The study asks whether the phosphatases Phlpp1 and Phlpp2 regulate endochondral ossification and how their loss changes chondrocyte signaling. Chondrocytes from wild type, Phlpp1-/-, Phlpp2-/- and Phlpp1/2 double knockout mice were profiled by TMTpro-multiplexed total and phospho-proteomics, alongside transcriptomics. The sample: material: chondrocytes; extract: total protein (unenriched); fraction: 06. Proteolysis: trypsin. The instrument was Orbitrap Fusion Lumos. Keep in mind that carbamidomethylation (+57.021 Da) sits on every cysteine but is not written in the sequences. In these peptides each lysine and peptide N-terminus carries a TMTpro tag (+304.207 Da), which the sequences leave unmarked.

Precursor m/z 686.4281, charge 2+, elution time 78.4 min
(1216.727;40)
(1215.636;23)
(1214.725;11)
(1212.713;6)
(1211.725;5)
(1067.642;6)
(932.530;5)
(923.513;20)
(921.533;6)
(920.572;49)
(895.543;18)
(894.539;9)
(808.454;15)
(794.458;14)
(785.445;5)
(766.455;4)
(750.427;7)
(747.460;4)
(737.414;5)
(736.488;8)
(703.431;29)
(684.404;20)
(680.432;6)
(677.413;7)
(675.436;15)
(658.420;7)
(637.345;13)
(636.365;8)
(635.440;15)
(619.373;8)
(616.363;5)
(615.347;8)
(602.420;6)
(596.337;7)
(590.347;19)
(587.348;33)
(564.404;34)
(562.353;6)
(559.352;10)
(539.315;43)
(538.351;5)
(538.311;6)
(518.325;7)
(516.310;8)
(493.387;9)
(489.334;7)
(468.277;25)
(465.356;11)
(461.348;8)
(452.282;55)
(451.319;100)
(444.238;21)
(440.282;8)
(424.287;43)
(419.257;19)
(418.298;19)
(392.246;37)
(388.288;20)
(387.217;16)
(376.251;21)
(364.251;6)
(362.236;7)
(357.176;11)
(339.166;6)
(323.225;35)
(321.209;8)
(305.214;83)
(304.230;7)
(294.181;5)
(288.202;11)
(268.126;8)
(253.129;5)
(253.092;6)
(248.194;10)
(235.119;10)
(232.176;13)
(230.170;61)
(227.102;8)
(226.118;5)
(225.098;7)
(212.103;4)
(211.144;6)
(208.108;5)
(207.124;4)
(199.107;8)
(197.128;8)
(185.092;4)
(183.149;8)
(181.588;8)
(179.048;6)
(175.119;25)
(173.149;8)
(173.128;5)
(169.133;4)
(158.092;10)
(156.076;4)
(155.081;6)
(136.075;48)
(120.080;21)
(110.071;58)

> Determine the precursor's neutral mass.
Mass (neutral) 1370.842 Da, computed as (m/z − 1.00728) × 2.

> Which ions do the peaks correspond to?
| m/z | ion |
|---|---|
| 451.319 | y1 |
| 564.404 | y2 |
| 635.440 | y3 |
| 736.488 | y4 |
| 920.572 | y6 |
| 452.282 | b1 |
| 636.365 | b3 |
| 737.414 | b4 |
| 808.454 | b5 |
| 921.533 | b6 |
| 424.287 | a1 |
| 357.176 | internal PSTA |
| 120.080 | imm(F) |
| 305.214 | intact tag |

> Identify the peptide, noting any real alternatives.
FPSTAIK (99%)

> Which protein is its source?
Forkhead box protein K1 (Foxk1, P42128), residues 178 to 184.